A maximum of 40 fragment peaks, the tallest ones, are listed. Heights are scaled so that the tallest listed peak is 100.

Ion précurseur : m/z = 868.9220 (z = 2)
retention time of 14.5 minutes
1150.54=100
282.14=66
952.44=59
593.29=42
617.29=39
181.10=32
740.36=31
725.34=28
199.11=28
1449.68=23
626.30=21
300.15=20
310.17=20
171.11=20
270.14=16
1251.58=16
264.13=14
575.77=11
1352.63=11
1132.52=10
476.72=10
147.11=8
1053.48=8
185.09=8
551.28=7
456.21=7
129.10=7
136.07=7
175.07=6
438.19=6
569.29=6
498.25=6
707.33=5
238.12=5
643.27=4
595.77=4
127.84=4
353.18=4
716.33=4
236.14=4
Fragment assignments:
147.11	y(1)
310.17	y(2)
593.29	y(5)
740.36	y(6)
952.44	y(8)
476.72	y(8)++
1053.48	y(9)
1150.54	y(10)
575.77	y(10)++
1251.58	y(11)
626.30	y(11)++
1352.63	y(12)
1449.68	y(13)
725.34	y(13)++
175.07	b(2)
129.10	y(1)-H2O
1132.52	y(10)-H2O
617.29	y(11)-H2O++
716.33	y(13)-H2O++
270.14	b(3)-H2O
569.29	b(6)-H2O
171.11	internal-PT-CO
181.10	internal-PT-H2O
199.11	internal-PT
282.14	internal-PTT-H2O
300.15	internal-PTT
498.25	internal-PTTPT
643.27	internal-PDFPGE
136.07	imm(Y)
Call: SSIPTTPTPDFPGEYK, confident, 99%
Molecular formula: C79H117N17O27
Calculated mass: 1735.8305 Da
Precursor mass error: -0.6 ppm
Matched intensity: 91%
Source protein: 4-aminobutyrate aminotransferase (gabT, Q55FI1)
Location: 23-38
Protein's organism: Dictyostelium discoideum

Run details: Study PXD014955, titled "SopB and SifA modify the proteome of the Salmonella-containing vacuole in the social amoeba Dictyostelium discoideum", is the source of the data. The study covers Dictyostelium discoideum and Salmonella enterica subsp. enterica serovar Typhimurium str. 14028S. Recorded for this sample: fraction: gel slice 5. Proteins were proteolysed with trypsin. Instrument used: Q Exactive. Fragmentation used: HCD.